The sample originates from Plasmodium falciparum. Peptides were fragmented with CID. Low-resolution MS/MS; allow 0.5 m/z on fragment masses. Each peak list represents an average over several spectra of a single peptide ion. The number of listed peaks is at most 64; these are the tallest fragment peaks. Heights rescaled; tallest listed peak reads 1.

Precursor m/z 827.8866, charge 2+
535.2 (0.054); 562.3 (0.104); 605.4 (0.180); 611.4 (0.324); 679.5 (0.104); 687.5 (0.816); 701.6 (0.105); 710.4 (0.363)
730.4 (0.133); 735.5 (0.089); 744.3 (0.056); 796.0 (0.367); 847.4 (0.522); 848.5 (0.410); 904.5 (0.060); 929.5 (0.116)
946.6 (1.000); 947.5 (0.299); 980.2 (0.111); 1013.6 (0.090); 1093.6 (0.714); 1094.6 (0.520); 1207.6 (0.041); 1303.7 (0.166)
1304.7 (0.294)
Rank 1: S[Phospho]PSPLFVNQNMNVK (65%); alternatively SPS[Phospho]PLFVNQNMNVK (20%)
The doubt is over which residue is modified.
Peak annotations (top candidate):
605.4 y(5)
847.4 y(7)
946.6 y(8)
1093.6 y(9)
1303.7 y(11)
744.3 y(13)²⁺
562.3 b(5)
929.5 y(8)-NH3
735.5 y(13)-H2O²⁺
611.4 b(6)-H3PO4
710.4 b(7)-H3PO4
904.5 b(8)-H2O
947.5 y(8) isotope
1094.6 y(9) isotope